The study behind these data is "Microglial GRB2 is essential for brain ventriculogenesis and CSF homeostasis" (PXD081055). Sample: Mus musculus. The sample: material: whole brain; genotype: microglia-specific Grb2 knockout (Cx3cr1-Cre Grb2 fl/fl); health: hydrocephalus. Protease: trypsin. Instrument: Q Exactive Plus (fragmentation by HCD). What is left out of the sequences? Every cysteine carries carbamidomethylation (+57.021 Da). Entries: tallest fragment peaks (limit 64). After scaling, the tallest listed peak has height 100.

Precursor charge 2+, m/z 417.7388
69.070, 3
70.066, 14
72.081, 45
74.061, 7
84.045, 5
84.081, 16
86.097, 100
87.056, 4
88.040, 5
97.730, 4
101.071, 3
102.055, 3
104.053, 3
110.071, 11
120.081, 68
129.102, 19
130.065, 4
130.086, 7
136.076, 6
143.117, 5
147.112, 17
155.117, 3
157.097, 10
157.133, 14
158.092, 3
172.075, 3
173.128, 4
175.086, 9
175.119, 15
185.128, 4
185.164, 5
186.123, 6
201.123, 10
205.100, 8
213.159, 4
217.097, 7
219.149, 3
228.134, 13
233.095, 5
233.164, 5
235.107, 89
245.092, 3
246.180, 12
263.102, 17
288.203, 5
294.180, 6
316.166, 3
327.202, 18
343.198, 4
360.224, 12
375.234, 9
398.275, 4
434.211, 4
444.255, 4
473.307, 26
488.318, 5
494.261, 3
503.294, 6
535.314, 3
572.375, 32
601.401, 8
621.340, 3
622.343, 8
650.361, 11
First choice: DFVLNVK
Estimated confidence: secure, 99%
Other possibilities: none close
Modified residues: none | Error: -2.0 ppm | Source protein: Metabotropic glutamate receptor 2 (Grm2, Q14BI2) | Location: 421-427 | Taxon: Mus musculus | Neutral mass: 833.463 Da | Order not fixed by the main ion series: D1-F2
Peaks accounted for: 147.112 is y1 | 246.180 is y2 | 360.224 is y3 | 473.307 is y4 | 572.375 is y5 | 263.102 is b2 | 129.102 is y1-H2O | 130.086 is y1-NH3 | 343.198 is y3-NH3 | 245.092 is b2-H2O | 88.040 is a1 | 235.107 is a2 | 185.164 is internal VL-CO | 213.159 is internal VL | 228.134 is internal LN | 327.202 is internal VLN | 72.081 is immonium V | 84.081 is immonium K-NH3 | 86.097 is immonium L/I | 87.056 is immonium N | 120.081 is immonium F